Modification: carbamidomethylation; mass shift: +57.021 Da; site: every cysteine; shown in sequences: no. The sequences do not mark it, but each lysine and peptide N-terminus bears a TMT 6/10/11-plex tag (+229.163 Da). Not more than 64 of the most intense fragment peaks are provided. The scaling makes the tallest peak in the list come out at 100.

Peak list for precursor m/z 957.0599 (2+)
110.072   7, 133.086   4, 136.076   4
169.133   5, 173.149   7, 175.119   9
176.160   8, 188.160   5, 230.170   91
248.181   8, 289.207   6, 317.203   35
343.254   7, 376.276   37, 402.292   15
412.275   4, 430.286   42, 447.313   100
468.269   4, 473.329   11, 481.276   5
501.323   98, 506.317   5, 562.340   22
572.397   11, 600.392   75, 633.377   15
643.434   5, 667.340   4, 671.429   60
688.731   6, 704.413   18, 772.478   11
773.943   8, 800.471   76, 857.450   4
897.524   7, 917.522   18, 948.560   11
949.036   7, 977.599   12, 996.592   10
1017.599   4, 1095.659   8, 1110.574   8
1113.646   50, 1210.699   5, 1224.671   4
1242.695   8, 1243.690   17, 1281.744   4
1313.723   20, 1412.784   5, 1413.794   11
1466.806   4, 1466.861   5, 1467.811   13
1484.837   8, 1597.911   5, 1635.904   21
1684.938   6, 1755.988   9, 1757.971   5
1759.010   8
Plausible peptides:
  SLAVAEPVVNAADAK [0.99]
Mods: only the fixed ones | Calculated mass: 1912.1035 Da | Error: +0.9 ppm | Intensity explained: 77% | Backbone bonds with an ion: 14 of 14 | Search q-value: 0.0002 | Protein match: Clumping factor B (clfB, Q99R07) | Location: 197-211 | Protein's organism: Staphylococcus aureus | Neutral mass: 1912.105 Da | Order not shown by the fragments: none
Peak assignments: intact tag 230.170 | a(1)+ 289.207 | b(1)+ 317.203 | y(1)+ 376.276 | a(2)+ 402.292 | b(2)-H2O+ 412.275 | b(2)+ 430.286 | y(2)+ 447.313 | a(3)+ 473.329 | int(PVVNA) 481.276 | b(3)+ 501.323 | y(3)+ 562.340 | a(4)+ 572.397 | b(4)+ 600.392 | y(4)+ 633.377 | a(5)+ 643.434 | b(5)+ 671.429 | y(5)+ 704.413 | a(6)+ 772.478 | b(6)+ 800.471 | b(7)+ 897.524 | y(7)+ 917.522 | b(8)+ 996.592 | b(9)+ 1095.659 | y(9)+ 1113.646 | y(10)-H2O+ 1224.671 | y(10)+ 1242.695 | y(11)+ 1313.723 | y(12)+ 1412.784 | b(13)+ 1466.806

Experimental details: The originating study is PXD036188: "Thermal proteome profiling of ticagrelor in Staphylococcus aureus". Origin (species): Staphylococcus aureus. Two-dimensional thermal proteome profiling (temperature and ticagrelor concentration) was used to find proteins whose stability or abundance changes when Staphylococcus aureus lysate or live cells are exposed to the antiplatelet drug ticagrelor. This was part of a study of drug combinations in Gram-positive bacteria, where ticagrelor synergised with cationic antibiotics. Digestion: trypsin. MS/MS acquired on Q Exactive.